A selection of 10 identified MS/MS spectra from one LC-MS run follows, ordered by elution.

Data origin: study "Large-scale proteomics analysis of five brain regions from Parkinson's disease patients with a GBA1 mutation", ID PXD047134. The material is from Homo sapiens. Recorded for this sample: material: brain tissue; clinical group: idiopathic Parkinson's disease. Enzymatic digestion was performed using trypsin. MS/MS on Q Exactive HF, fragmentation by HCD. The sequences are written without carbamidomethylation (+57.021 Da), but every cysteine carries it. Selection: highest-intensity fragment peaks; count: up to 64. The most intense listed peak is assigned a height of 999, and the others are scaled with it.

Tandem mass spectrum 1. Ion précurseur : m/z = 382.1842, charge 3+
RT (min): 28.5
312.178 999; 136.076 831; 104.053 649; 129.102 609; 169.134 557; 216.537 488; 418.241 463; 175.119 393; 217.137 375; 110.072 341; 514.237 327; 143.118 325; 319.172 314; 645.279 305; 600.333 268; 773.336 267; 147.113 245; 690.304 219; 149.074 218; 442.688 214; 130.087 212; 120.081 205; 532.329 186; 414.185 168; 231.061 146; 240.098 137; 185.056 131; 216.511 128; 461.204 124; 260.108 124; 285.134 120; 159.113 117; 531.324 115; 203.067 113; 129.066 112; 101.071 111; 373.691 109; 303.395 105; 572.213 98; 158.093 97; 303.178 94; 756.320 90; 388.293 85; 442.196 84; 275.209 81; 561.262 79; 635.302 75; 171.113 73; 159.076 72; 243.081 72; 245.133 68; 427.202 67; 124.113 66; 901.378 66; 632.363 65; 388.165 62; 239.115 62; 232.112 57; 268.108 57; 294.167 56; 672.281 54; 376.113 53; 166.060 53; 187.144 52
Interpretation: AVFHEEEQR, almost certain, 99%
Molecular formula: C49H73N15O17; Intensity explained: 17%; Protein: AP-3 complex subunit delta-1 (AP3D1, O14617); Location: 643-651; Taxon: Homo sapiens
Labelled peaks: 175.119 = y1 +R, 303.178 = y2 +Q, 561.262 = y4 +EE, 690.304 = y5 +E, 414.185 = y6 2+ +H, 171.113 = b2 +AV, 158.093 = y1-NH3, 143.118 = a2, 101.071 = Q immonium, 110.072 = H immonium, 120.081 = F immonium

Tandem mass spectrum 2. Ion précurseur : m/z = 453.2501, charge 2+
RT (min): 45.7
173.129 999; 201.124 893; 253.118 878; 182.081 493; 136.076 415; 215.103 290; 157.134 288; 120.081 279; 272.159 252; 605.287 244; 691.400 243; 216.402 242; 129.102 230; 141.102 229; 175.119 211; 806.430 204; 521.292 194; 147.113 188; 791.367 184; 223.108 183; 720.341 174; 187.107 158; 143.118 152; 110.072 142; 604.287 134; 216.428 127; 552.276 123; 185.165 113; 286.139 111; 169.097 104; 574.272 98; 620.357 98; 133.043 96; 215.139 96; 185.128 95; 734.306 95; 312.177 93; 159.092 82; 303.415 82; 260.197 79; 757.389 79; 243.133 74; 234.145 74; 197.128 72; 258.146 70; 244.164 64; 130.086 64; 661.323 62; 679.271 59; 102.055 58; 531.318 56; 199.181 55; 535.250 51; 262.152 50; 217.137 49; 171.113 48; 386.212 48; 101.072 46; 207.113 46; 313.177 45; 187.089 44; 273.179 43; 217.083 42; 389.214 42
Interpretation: VDAVSSLSK, almost certain, 99%
Molecular formula: C38H68N10O15; Intensity explained: 18%; Protein: Reticulon-3 (RTN3, O95197); Location: 818-826; Taxon: Homo sapiens
Labelled peaks: 147.113 = y1 +K, 234.145 = y2 +S, 521.292 = y5 +SSL, 620.357 = y6 +V, 691.400 = y7 +A, 806.430 = y8 +D, 215.103 = b2 +VD, 286.139 = b3 +A, 129.102 = y1-H2O, 130.086 = y1-NH3, 187.107 = a2, 258.146 = a3

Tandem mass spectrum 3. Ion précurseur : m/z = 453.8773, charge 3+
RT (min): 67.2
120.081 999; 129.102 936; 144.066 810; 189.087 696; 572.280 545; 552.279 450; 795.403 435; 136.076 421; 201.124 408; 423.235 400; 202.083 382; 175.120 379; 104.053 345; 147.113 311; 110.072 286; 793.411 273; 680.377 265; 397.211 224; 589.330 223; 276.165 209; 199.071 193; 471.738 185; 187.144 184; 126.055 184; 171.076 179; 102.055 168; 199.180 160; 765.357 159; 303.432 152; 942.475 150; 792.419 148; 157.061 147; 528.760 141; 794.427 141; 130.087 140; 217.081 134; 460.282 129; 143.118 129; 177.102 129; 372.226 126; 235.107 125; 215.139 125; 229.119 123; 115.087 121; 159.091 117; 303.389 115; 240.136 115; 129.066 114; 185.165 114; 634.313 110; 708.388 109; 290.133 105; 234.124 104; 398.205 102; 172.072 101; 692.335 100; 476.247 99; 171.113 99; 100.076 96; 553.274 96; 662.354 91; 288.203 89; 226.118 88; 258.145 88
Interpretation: DTSNFDKEFTR, almost certain, 99%
Molecular formula: C58H86N16O22; Intensity explained: 38%; Protein: Protein kinase C beta type (PRKCB, P05771); Location: 626-636; Taxon: Homo sapiens
Labelled peaks: 175.120 = y1 +R, 276.165 = y2 +T, 423.235 = y3 +F, 552.279 = y4 +E, 680.377 = y5 +K, 795.403 = y6 +D, 398.205 = y6 2+, 942.475 = y7 +F, 471.738 = y7 2+, 528.760 = y8 2+ +N, 572.280 = y9 2+ +S, 217.081 = b2 +DT, 662.354 = y5-H2O, 199.071 = b2-H2O, 189.087 = a2, 102.055 = E immonium, 120.081 = F immonium

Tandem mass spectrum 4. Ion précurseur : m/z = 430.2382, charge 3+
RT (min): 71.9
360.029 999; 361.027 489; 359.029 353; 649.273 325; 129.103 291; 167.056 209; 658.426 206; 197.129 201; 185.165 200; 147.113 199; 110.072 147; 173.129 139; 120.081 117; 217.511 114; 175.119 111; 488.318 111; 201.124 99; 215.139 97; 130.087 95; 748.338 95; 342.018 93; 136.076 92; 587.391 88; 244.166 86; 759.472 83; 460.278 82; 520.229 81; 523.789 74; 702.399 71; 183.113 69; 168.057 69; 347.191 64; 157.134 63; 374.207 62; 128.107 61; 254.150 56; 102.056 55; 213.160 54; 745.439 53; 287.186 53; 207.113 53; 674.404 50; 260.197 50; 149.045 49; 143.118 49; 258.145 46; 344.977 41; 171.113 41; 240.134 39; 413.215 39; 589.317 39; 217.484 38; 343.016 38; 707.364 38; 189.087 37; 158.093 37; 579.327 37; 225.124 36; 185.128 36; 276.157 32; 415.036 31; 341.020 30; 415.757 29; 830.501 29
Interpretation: ELSEKLELAEK, highly likely, 90%
Molecular formula: C56H97N13O21; Intensity explained: 18%; Protein: Optineurin (OPTN, Q96CV9); Location: 425-435; Taxon: Homo sapiens
Labelled peaks: 147.113 = y1 +K, 276.157 = y2 +E, 347.191 = y3 +A, 460.278 = y4 +L, 589.317 = y5 +E, 702.399 = y6 +L, 830.501 = y7 +K, 415.757 = y7 2+, 523.789 = y9 2+ +SE, 129.103 = y1-H2O, 130.087 = y1-NH3, 258.145 = y2-H2O, 225.124 = b2-H2O, 102.056 = a1, 215.139 = a2

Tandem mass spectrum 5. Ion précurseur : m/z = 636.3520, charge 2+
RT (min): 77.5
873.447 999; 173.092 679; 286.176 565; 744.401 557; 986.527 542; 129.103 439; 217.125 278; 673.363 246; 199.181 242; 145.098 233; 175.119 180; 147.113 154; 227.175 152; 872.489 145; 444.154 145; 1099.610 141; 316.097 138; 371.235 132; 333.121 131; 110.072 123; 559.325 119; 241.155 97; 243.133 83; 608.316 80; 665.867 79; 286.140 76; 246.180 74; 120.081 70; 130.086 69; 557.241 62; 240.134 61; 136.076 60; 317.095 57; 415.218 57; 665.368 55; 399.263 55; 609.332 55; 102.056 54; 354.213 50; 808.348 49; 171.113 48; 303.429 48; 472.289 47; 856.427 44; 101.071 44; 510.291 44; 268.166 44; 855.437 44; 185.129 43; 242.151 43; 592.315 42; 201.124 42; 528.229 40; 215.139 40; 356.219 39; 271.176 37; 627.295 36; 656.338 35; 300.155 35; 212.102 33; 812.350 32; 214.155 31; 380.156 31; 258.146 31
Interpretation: TALLEANSTPVR, almost certain, 99%
Molecular formula: C54H94N16O19; Intensity explained: 64%; Protein: Isoform 2 of Pleckstrin homology domain-containing family B member 1 (PLEKHB1, Q9UF11-2); Location: 121-132; Taxon: Homo sapiens
Labelled peaks: 175.119 = y1 +R, 371.235 = y3 +PV, 472.289 = y4 +T, 559.325 = y5 +S, 673.363 = y6 +N, 744.401 = y7 +A, 873.447 = y8 +E, 986.527 = y9 +L, 1099.610 = y10 +L, 173.092 = b2 +TA, 286.176 = b3 +L, 399.263 = b4 +L, 354.213 = y3-NH3, 656.338 = y6-NH3, 855.437 = y8-H2O, 856.427 = y8-NH3, 268.166 = b3-H2O, 510.291 = b5-H2O, 145.098 = a2, 185.129 = internal AL, 199.181 = internal LL-CO, 215.139 = internal LE-CO, 227.175 = internal LL, 243.133 = internal LE, 286.140 = internal STP, 356.219 = internal LLE, 102.056 = E immonium

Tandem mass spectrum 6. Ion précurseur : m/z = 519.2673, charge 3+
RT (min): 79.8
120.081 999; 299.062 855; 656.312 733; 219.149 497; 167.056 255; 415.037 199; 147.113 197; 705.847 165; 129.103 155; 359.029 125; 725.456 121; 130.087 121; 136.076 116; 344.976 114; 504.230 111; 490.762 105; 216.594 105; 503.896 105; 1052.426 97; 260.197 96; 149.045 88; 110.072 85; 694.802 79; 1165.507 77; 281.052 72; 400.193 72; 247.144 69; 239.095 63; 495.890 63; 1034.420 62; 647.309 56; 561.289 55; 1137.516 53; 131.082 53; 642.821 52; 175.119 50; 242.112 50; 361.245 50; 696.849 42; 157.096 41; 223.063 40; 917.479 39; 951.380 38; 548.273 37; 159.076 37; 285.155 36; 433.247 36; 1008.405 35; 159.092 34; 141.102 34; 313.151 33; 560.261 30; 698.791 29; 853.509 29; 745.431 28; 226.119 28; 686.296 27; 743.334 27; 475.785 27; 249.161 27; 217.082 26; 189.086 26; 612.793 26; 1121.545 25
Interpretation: SAIYGFGDQSNLRK, highly likely, 90%
Molecular formula: C68H106N20O22; Intensity explained: 26%; Protein: Saccharopine dehydrogenase-like oxidoreductase (SCCPDH, Q8NBX0); Location: 199-212; Taxon: Homo sapiens
Labelled peaks: 147.113 = y1 +K, 745.431 = y6, 917.479 = y8 +GD, 561.289 = y10 2+ +GF, 642.821 = y11 2+ +Y, 159.076 = b2 +SA, 129.103 = y1-H2O, 130.087 = y1-NH3, 131.082 = a2, 120.081 = F immonium, 136.076 = Y immonium
Further peaks fit a co-eluting peptide: SPGAPGPLTLK (2+), giving 242.112 = b3, 260.197 = y2, 313.151 = b4, 361.245 = y3, 725.456 = y7, 853.509 = y9

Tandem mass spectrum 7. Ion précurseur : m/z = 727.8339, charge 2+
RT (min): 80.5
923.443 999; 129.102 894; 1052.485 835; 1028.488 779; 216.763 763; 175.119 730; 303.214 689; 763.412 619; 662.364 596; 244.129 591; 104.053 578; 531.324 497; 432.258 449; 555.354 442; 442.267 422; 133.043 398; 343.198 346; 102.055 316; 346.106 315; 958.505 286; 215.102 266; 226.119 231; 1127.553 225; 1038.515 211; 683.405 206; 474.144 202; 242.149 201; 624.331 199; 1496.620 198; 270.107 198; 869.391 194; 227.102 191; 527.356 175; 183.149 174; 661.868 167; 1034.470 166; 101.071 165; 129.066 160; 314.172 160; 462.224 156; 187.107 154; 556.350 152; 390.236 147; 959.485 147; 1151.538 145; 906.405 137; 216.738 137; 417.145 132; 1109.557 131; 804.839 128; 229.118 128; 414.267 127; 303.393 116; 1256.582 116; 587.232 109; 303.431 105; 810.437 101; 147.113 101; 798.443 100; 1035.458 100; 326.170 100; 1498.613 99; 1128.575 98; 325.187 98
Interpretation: (ac)-GDMANNSVAYSGVK, highly likely, 90%
Molecular formula: C60H95N17O23S; Intensity explained: 15%; Protein: Plasma membrane calcium-transporting ATPase 1 (ATP2B1, P20020); Location: 2-15; Taxon: Homo sapiens
Labelled peaks: 147.113 = y1 +K, 390.236 = y4 +SGV, 624.331 = y6 +AY, 810.437 = y8 +SV, 1038.515 = y10 +NN, 1109.557 = y11 +A, 346.106 = b3 +(ac)-GDM, 417.145 = b4 +A, 129.102 = y1-H2O, 104.053 = M immonium
Further peaks fit a co-eluting peptide: KDVVIQDDDVECTMVEKR (3+), giving 175.119 = y1, 244.129 = b2, 303.214 = y2, 343.198 = b3, 432.258 = y3, 442.267 = b4, 531.324 = y4, 555.354 = b5, 662.364 = y5, 683.405 = b6, 763.412 = y6, 923.443 = y7, 1028.488 = b9, 1052.485 = y8, 1127.553 = b10

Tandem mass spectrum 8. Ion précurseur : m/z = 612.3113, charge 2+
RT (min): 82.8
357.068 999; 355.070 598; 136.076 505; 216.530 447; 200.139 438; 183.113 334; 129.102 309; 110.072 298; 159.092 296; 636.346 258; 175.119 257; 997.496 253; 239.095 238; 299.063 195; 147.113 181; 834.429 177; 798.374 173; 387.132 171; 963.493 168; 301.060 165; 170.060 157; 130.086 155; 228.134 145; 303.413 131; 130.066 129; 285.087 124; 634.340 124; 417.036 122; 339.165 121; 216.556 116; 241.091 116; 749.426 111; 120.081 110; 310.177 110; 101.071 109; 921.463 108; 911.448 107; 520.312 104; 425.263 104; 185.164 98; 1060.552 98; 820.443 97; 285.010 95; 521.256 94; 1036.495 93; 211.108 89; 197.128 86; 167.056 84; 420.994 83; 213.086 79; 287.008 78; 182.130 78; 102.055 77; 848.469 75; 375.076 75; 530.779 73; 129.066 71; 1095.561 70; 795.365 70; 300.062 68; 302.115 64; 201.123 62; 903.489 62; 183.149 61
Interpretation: YPDTLLGSTEK, highly likely, 90%
Molecular formula: C54H86N12O20; Intensity explained: 17%; Protein: A-type voltage-gated potassium channel KCND3 (KCND3, Q9UK17); Location: 61-71; Taxon: Homo sapiens
Labelled peaks: 147.113 = y1 +K, 521.256 = y5, 634.340 = y6 +L, 848.469 = y8 +TL, 963.493 = y9 +D, 1060.552 = y10 +P, 530.779 = y10 2+, 129.102 = y1-H2O, 130.086 = y1-NH3, 102.055 = E immonium, 136.076 = Y immonium

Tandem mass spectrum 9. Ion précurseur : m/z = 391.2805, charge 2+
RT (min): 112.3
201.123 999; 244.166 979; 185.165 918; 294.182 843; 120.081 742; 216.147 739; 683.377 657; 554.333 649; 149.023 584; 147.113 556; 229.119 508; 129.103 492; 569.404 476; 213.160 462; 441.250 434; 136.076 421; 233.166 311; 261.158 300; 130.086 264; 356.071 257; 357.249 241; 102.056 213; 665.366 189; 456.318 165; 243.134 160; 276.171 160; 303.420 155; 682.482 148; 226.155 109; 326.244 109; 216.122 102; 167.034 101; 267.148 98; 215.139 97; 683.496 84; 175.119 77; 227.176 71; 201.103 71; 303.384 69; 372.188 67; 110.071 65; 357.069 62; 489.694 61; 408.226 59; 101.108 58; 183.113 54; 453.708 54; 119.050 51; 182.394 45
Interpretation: VLLVLPK, almost certain, 99%
Molecular formula: C39H72N8O8; Intensity explained: 34%; Protein: SLIT-ROBO Rho GTPase-activating protein 2 (SRGAP2, O75044); Location: 604-610; Taxon: Homo sapiens
Labelled peaks: 147.113 = y1 +K, 244.166 = y2 +P, 357.249 = y3 +L, 456.318 = y4 +V, 569.404 = y5 +L, 682.482 = y6 +L, 213.160 = b2 +VL, 326.244 = b3 +L, 129.103 = y1-H2O, 130.086 = y1-NH3, 226.155 = y2-H2O, 185.165 = a2, 101.108 = K immonium

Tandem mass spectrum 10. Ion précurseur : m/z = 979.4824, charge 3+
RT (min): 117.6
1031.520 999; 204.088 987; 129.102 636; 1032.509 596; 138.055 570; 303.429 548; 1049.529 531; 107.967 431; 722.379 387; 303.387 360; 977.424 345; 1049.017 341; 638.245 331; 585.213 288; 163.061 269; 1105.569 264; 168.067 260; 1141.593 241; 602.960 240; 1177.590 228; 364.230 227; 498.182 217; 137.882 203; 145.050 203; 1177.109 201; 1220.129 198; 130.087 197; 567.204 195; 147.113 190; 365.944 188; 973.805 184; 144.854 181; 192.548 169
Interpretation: (pyro)-QEEQSAAIHISETLEQKPHFESSTVK, highly likely, 90%
Molecular formula: C127H198N34O46; Intensity explained: 41%; Protein: Band 4.1-like protein 3 (EPB41L3, Q9Y2J2); Location: 927-952; Taxon: Homo sapiens
Labelled peaks: 147.113 = y1 +K, 1031.520 = y9, 1049.017 = y18 2+, 1105.569 = y19 2+ +I, 1220.129 = y22 2+ +SAA, 498.182 = b4, 585.213 = b5 +S, 977.424 = b9, 129.102 = y1-H2O, 130.087 = y1-NH3, 1141.593 = y10-H2O, 567.204 = b5-H2O, 638.245 = b6-H2O, 973.805 = parent-NH3 3+